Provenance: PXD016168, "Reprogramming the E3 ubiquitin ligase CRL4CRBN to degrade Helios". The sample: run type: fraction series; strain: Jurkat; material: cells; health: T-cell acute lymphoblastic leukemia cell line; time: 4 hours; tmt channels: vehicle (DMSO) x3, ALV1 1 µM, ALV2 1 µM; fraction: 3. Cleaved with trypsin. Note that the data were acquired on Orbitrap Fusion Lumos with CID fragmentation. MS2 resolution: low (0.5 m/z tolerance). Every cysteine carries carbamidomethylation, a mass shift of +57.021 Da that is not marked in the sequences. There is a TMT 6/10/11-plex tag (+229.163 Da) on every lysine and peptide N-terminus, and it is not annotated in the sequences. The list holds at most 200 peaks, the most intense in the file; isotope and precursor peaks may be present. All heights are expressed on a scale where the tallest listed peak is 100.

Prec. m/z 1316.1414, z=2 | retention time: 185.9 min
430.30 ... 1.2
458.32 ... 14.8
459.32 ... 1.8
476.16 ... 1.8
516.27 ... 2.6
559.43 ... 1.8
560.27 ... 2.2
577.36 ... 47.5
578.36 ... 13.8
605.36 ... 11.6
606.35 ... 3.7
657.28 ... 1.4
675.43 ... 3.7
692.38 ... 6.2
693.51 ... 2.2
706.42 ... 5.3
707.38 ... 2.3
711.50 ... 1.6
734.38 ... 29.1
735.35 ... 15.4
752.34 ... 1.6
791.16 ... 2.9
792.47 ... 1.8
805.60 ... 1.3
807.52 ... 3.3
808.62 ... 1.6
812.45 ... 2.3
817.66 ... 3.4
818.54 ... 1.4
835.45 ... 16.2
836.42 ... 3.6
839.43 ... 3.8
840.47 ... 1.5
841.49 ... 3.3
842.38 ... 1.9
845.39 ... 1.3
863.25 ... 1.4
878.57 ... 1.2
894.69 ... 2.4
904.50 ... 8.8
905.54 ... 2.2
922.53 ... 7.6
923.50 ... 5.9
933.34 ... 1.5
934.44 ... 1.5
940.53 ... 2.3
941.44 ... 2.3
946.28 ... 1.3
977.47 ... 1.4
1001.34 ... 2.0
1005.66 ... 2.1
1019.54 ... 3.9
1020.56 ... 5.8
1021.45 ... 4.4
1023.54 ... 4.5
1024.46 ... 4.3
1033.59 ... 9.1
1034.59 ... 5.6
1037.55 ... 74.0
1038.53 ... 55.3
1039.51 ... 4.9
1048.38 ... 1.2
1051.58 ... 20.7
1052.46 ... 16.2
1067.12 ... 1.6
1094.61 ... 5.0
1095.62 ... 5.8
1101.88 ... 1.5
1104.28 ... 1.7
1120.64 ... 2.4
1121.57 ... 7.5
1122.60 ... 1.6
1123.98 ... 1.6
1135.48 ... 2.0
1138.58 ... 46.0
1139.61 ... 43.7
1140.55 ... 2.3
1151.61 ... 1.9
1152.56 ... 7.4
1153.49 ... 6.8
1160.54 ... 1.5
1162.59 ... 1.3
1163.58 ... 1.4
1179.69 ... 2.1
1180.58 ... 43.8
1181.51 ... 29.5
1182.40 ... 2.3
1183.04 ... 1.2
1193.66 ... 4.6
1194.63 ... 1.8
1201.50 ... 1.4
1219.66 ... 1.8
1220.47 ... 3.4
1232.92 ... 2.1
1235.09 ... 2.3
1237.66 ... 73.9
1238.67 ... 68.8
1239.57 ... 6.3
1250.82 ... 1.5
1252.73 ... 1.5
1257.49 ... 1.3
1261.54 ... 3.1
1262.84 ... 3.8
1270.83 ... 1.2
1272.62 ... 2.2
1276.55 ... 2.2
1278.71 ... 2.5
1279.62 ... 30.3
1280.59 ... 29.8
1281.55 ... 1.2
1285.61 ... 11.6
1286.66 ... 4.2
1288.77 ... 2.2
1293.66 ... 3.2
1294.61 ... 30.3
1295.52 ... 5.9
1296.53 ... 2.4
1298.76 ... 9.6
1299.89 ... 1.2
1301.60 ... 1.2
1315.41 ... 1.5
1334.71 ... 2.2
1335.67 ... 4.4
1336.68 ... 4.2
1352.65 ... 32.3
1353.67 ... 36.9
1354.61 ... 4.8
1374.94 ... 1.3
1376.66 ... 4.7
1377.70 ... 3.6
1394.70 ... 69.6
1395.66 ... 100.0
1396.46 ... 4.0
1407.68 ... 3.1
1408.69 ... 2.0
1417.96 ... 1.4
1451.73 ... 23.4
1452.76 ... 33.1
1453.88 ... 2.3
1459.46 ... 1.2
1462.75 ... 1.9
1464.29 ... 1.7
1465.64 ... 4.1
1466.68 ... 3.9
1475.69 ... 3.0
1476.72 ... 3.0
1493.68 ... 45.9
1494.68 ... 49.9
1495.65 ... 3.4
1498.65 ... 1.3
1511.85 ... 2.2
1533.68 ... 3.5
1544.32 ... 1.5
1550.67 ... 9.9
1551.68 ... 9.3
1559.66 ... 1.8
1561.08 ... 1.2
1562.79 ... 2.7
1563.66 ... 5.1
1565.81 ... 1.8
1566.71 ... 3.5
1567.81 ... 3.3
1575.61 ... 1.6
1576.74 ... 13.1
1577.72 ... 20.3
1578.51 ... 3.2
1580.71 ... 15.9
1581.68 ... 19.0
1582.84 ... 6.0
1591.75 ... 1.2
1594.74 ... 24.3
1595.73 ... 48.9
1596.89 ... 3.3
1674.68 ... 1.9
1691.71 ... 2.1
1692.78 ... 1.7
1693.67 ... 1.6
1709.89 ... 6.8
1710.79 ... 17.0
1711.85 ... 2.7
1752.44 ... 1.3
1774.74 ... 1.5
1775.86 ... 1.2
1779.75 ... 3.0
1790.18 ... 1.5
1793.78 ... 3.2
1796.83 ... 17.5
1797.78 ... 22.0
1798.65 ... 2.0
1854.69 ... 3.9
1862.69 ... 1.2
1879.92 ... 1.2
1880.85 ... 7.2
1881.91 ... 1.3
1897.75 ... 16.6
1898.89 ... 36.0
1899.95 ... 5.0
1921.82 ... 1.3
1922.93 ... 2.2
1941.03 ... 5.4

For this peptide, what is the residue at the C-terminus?
It is arginine (R).

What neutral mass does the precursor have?
The expression (m/z − 1.00728) × 2 evaluates to 2630.268 Da.

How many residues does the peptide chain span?
A total of 21 residues.

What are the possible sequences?
VEFETSEEVDVTPTFDTMGLR
Probability: 99%
Next best: none

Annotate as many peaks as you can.
1037.55 y9 | 1237.66 y11 | 1394.70 b10 | 1238.67 y11 M+1 | 1038.53 y9 M+1 | 1494.68 b11 M+1 | 577.36 y5 or a3 | 1138.58 y10 | 1493.68 b11 | 1180.58 b8 | 1352.65 y12 | 1279.62 b9 | 1280.59 b9 M+1 | 1181.51 b8 M+1 | 734.38 b4 | 1594.74 b12 | 1451.73 y13 | 1797.78 y16 M+1 | 1051.58 b7 | 1577.72 b12-NH3 | 1581.68 y14 M+1 | 1796.83 y16 | 1897.75 y17 | 835.45 b5 | 1052.46 b7 M+1 | 1580.71 y14 | 735.35 b4 M+1 | 458.32 b2 | 1576.74 b12-H2O | 605.36 b3 | 1033.59 b7-H2O | 904.50 b6-H2O | 1121.57 y10-NH3 | 1152.56 a8 | 1880.85 y17-NH3 | 1709.89 y15 | 692.38 y6 | 1020.56 y9-NH3 | 1034.59 b7-H2O M+1 | 706.42 a4 | 1376.66 b10-H2O | 1023.54 a7 | 1335.67 y12-NH3 | 1021.45 y9-NH3 M+1 | 1336.68 y12-NH3 M+1 | 1019.54 y9-H2O | 839.43 y7 | 606.35 b3 M+1 | 1377.70 b10-H2O M+1 | 836.42 b5 M+1 | 807.52 a5 | 1261.54 b9-H2O | 1475.69 b11-H2O | 1562.79 y14-H2O | 1120.64 y10-H2O | 940.53 y8 | 693.51 y6 M+1 | 560.27 y5-NH3 | 1334.71 y12-H2O | 905.54 b6-H2O M+1 | 1122.60 y10-NH3 M+1 | 840.47 y7 M+1 | 1881.91 y17-NH3 M+1

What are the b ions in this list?
b2, b3, b4, b5, b7, b8, b9, b10, b11 and b12.